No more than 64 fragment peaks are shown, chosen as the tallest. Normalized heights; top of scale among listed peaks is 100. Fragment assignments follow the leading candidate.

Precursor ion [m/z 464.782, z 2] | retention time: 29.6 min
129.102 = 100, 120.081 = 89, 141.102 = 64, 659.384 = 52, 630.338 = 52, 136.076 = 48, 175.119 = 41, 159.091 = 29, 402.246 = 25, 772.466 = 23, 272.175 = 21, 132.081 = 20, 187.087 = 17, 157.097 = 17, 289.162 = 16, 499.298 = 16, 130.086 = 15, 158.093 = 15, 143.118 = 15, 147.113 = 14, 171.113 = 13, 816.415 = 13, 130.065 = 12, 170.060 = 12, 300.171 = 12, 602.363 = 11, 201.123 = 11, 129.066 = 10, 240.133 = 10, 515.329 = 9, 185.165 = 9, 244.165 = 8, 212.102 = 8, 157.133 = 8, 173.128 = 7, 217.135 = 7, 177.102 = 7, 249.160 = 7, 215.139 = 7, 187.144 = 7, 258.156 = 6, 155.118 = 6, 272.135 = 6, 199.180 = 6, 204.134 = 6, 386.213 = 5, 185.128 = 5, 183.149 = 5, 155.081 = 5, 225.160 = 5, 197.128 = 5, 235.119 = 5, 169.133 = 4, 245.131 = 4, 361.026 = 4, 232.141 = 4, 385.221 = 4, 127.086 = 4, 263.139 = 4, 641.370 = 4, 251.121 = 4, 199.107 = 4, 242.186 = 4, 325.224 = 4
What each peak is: 175.119 -> y(1) +R, 232.141 -> y(2) +G, 289.162 -> y(3) +G, 402.246 -> y(4) +L, 515.329 -> y(5) +I, 602.363 -> y(6) +S, 659.384 -> y(7) +G, 772.466 -> y(8) +L, 157.097 -> b(2) +GV, 158.093 -> y(1)-NH3, 272.135 -> y(3)-NH3, 385.221 -> y(4)-NH3, 641.370 -> y(7)-H2O, 129.102 -> a(2), 242.186 -> a(3)
Possible identities:
1) GVLGSILGGR 99%
Modified residues: none
Calculated monoisotopic mass: 927.5502 Da
Bonds covered: 8 of 9
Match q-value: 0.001
Observed mass: 927.549 Da

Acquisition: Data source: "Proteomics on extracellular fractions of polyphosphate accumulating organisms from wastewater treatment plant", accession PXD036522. Recorded for this sample: organism: polyphosphate accumulating organism enrichment (Ca. Accumulibacter, Dechloromonas); material: extracellular polymeric substances of enrichment biomass; treatment: 13C-acetate labelling; medium: mineral medium with acetate and yeast extract; setting: anaerobic-aerobic sequencing batch reactor, end of aerobic phase; extract: alkaline EPS extraction (0.1 M NaOH, 80 °C). Cleaved with trypsin. Instrument used: Q Exactive. Fragmentation used: HCD.